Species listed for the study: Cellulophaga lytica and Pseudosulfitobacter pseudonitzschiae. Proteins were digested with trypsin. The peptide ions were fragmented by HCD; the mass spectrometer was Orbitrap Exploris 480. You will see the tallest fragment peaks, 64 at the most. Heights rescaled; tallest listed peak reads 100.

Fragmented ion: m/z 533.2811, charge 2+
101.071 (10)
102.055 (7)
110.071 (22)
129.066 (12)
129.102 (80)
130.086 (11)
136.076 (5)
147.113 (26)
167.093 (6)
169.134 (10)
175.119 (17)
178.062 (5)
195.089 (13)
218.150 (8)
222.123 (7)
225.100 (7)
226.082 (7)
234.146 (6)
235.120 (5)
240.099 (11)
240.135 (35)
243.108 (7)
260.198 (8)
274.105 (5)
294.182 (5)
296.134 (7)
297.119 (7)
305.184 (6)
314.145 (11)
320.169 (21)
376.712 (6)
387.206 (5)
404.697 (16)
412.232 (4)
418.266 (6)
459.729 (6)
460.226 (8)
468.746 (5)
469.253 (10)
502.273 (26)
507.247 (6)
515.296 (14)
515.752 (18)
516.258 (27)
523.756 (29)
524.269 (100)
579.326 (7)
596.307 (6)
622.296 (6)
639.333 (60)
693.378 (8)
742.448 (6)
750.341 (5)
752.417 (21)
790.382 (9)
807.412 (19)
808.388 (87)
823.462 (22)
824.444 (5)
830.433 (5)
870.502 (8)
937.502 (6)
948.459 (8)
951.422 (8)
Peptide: QNAIHNNVR (very high)
Modifications: none | Elemental formula: C43H72N18O14 | Monoisotopic mass: 1064.5475 Da | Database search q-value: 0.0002 | Species: Cellulophaga lytica
Fragment annotation:
- 101.071: a1
- 110.071: immonium H
- 175.119: y1
- 225.100: b2-H2O
- 226.082: b2-NH3
- 243.108: b2
- 296.134: b3-H2O
- 297.119: b3-NH3
- 314.145: b3
- 320.169: y5^2
- 376.712: y6^2
- 412.232: y7^2
- 469.253: y8^2
- 502.273: y4
- 524.269: p-H2O^2
- 639.333: y5
- 752.417: y6
- 823.462: y7
- 937.502: y8